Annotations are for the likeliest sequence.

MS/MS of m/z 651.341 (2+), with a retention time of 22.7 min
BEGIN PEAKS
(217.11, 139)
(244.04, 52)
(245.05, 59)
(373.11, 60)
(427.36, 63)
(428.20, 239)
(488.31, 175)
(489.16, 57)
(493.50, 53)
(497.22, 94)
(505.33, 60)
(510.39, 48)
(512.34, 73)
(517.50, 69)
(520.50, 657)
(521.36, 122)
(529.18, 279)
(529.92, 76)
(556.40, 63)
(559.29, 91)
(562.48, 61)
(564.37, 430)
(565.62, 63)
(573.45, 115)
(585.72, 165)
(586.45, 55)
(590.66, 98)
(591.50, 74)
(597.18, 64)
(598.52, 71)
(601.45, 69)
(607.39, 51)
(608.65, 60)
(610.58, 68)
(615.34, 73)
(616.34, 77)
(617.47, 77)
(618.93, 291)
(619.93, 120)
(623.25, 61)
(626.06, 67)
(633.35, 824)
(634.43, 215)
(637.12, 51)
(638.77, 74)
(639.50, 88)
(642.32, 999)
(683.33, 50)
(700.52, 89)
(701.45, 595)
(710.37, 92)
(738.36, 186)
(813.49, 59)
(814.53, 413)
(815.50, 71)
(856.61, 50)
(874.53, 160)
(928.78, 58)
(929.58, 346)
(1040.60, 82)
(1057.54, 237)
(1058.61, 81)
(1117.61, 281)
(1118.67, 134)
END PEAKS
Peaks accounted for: y3 = 428.20; y4 = 564.37; y5 = 701.45; y6 = 814.53; y7 = 929.58; y8 = 1057.54; b2 = 245.05; b3 = 373.11; b4 = 488.31; b5 = 601.45; b6 = 738.36; b7 = 874.53; b9 = 1117.61; b9++ = 559.29; y5-H2O = 683.33; y8-NH3 = 1040.60; y8-H2O++ = 520.50; b7-H2O = 856.61; a2 = 217.11; a6 = 710.37; parent-H2O++ = 642.32; b4 M+1 = 489.16; y6 M+1 = 815.50; y8 M+1 = 1058.61; b9 M+1 = 1118.67
Suggested sequence: MIQDLHK(+8)QDR(+10) (high)
PTMs: a heavy SILAC label on K7 and a heavy SILAC label on R10
Elemental formula: C41[13C]12H90N12[15N]6O17S
Calculated mass: 1300.6677 Da
Intensity explained: 58%
Backbone bonds with an ion: 7 of 9
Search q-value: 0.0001
Species: Staphylococcus aureus
Residues whose order the peaks leave open: M1-I2, Q8-D9

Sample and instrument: The sample material stems from Staphylococcus aureus subsp. aureus str. Newman. Enzymatic digestion was performed using trypsin. The fragments were produced by CID. Expect fragment mass errors of up to 0.5 m/z.